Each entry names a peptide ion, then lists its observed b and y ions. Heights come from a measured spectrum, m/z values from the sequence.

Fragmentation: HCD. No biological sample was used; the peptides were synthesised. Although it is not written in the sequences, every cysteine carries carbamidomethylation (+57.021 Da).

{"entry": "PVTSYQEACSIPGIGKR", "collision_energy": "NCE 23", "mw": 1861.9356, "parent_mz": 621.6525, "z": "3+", "ions": [[197.1284,230,"b2"],[298.1761,50,"b3"],[314.2005,340,"y6^2"],[360.2354,10,"y3"],[494.2738,30,"y9^2"],[529.7924,50,"y10^2"],[530.3409,20,"y5"],[548.2715,30,"b5"],[594.3137,20,"y11^2"],[627.3937,819,"y6"],[658.3430,50,"y12^2"],[676.3301,30,"b6"],[739.8746,60,"y13^2"],[740.4777,10,"y7"],[783.3907,120,"y14^2"],[805.3727,80,"b7"],[827.5098,60,"y8"],[833.9145,999,"y15^2"],[876.4098,70,"b8"],[883.4487,120,"y16^2"],[987.5404,50,"y9"],[1036.4404,20,"b9"],[1123.4724,70,"b10"],[1236.5565,10,"b11"]]}

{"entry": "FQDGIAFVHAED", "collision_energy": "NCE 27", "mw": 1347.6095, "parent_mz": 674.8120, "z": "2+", "ions": [[134.0448,150,"y1"],[276.1343,719,"b2"],[391.1612,150,"b3"],[448.1827,140,"b4"],[471.1834,360,"y4"],[561.2667,110,"b5"],[570.2518,110,"y5"],[717.3203,240,"y6"],[788.3574,609,"y7"],[958.4629,250,"y9"],[1073.4899,999,"y10"]]}

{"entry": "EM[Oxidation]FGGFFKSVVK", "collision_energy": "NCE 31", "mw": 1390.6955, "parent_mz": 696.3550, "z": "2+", "ions": [[147.1128,659,"y1"],[246.1812,470,"y2"],[277.0853,579,"b2"],[345.2496,80,"y3"],[424.1537,60,"b3"],[427.7604,20,"y7^2"],[432.2816,340,"y4"],[456.2711,60,"y8^2"],[484.7818,250,"y9^2"],[524.2338,20,"b9^2"],[558.3160,470,"y10^2"],[560.3766,220,"y5"],[631.8337,150,"y11^2"],[685.2650,20,"b6"],[707.4450,340,"y6"],[832.3334,20,"b7"],[854.5134,180,"y7"],[911.5349,390,"y8"],[968.5564,849,"y9"],[1047.4604,60,"b9"],[1115.6248,999,"y10"],[1146.5288,80,"b10"],[1245.5973,30,"b11"]]}

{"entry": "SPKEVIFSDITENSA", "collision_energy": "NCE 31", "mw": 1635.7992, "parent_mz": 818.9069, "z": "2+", "ions": [[177.0870,340,"y2"],[185.0921,100,"b2"],[291.1299,420,"y3"],[313.1870,180,"b3"],[401.2289,20,"b7^2"],[420.1725,100,"y4"],[442.2296,310,"b4"],[444.7449,20,"b8^2"],[502.2584,320,"b9^2"],[521.2202,240,"y5"],[541.2980,689,"b5"],[558.8004,70,"b10^2"],[609.3243,250,"b11^2"],[634.3043,40,"y6"],[654.3821,999,"b6"],[673.8455,90,"b12^2"],[730.8670,70,"b13^2"],[774.3831,170,"b14^2"],[775.3909,40,"y14^2"],[801.4505,519,"b7"],[836.3632,30,"y8"],[888.4825,200,"b8"],[983.4316,60,"y9"],[1003.5095,639,"b9"],[1096.5157,20,"y10"],[1116.5935,509,"b10"],[1217.6412,220,"b11"],[1346.6838,230,"b12"],[1460.7268,40,"b13"]]}

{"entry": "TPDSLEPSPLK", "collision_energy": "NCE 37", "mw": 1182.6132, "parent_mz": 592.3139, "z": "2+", "ions": [[147.1128,270,"y1"],[199.1077,190,"b2"],[260.1969,100,"y2"],[314.1347,150,"b3"],[357.2496,809,"y3"],[401.1667,110,"b4"],[444.2816,150,"y4"],[514.2507,80,"b5"],[541.3344,999,"y5"],[541.7900,220,"y10^2"],[643.2933,130,"b6"],[670.3770,170,"y6"],[783.4611,150,"y7"],[827.3781,50,"b8"],[870.4931,390,"y8"],[985.5201,490,"y9"],[1082.5729,60,"y10"]]}

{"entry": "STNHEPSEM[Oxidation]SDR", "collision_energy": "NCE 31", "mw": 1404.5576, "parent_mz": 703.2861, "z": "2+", "ions": [[175.1190,140,"y1"],[440.1888,245,"b4"],[524.2133,88,"y4"],[552.2247,315,"y9^2"],[569.2314,701,"b5"],[609.2462,123,"y10^2"],[653.2559,18,"y5"],[659.7700,53,"y11^2"],[837.3407,999,"y7"],[882.3588,35,"b8"],[966.3833,263,"y8"],[1103.4423,53,"y9"],[1231.4531,35,"b11"]]}

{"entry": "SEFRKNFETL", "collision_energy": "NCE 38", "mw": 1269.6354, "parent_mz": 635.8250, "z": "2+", "ions": [[132.1019,500,"y1"],[217.0819,949,"b2"],[233.1496,999,"y2"],[324.6768,40,"b5^2"],[364.1503,40,"b3"],[381.6983,310,"b6^2"],[455.2325,240,"b7^2"],[519.7538,210,"b8^2"],[520.2514,609,"b4"],[570.2776,120,"b9^2"],[648.3464,539,"b5"],[762.3893,739,"b6"],[907.4996,90,"y7"],[909.4577,320,"b7"],[1038.5004,669,"b8"],[1054.5680,220,"y8"],[1139.5480,50,"b9"]]}

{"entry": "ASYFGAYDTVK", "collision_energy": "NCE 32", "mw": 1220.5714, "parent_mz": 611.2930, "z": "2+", "ions": [[147.1128,80,"y1"],[159.0764,100,"b2"],[246.1812,50,"y2"],[322.1397,110,"b3"],[347.2289,130,"y3"],[450.7267,50,"y8^2"],[462.2558,90,"y4"],[526.2296,10,"b5"],[532.2584,20,"y9^2"],[625.3192,160,"y5"],[696.3563,130,"y6"],[753.3777,999,"y7"],[900.4462,599,"y8"],[1063.5095,110,"y9"],[1150.5415,20,"y10"]]}

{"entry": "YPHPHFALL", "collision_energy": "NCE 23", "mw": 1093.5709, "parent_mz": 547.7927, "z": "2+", "ions": [[132.1019,110,"y1"],[245.1860,290,"y2"],[261.1234,100,"b2"],[316.2231,30,"y3"],[390.1848,80,"b6^2"],[398.1823,130,"b3"],[417.7347,939,"y7^2"],[425.7034,589,"b7^2"],[463.2915,30,"y4"],[466.2610,170,"y8^2"],[482.2454,999,"b8^2"],[600.3504,40,"y5"],[632.2939,80,"b5"],[697.4032,140,"y6"],[779.3624,80,"b6"],[834.4621,100,"y7"],[850.3995,350,"b7"],[931.5148,20,"y8"],[963.4835,120,"b8"]]}

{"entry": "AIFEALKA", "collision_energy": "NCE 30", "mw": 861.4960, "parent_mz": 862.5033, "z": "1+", "ions": [[185.1284,190,"b2"],[218.1499,380,"y2"],[331.2340,200,"y3"],[332.1969,330,"b3"],[402.2711,260,"y4"],[461.2395,779,"b4"],[532.2766,999,"b5"],[645.3607,180,"b6"]]}

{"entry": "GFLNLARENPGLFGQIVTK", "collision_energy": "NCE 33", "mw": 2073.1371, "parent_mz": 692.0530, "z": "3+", "ions": [[147.1128,300,"y1"],[205.0972,509,"b2"],[248.1605,589,"y2"],[318.1812,180,"b3"],[347.2289,410,"y3"],[396.7343,50,"y7^2"],[432.2242,130,"b4"],[460.3130,100,"y4"],[508.2696,130,"b9^2"],[530.3135,270,"y10^2"],[545.3082,180,"b5"],[556.7960,40,"b10^2"],[585.3067,280,"b11^2"],[588.3715,50,"y5"],[641.8488,40,"b12^2"],[645.3930,749,"y6"],[765.4254,430,"y14^2"],[792.4614,999,"y7"],[821.9674,280,"y15^2"],[878.9888,669,"y16^2"],[901.4890,120,"b8"],[905.5455,250,"y8"],[935.5309,330,"y17^2"],[962.5670,250,"y9"],[1015.5320,799,"b9"],[1059.6198,290,"y10"],[1112.5847,50,"b10"],[1169.6062,310,"b11"],[1282.6902,210,"b12"]]}

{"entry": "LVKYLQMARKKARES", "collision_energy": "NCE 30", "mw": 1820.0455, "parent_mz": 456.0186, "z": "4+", "ions": [[106.0499,20,"y1"],[213.1598,80,"b2"],[359.5380,20,"y9^3"],[373.2340,10,"b6^2"],[437.7645,20,"y7^2"],[439.9189,10,"y11^3"],[462.2307,30,"y4"],[473.2831,160,"y8^2"],[494.2733,60,"y12^3"],[504.3181,40,"b4"],[536.9716,999,"y13^3"],[538.8033,529,"y9^2"],[569.9944,509,"y14^3"],[590.3256,20,"y5"],[602.8326,310,"y10^2"],[617.4021,20,"b5"],[659.3746,290,"y11^2"],[718.4206,10,"y6"],[740.9063,739,"y12^2"],[804.9538,40,"y13^2"]]}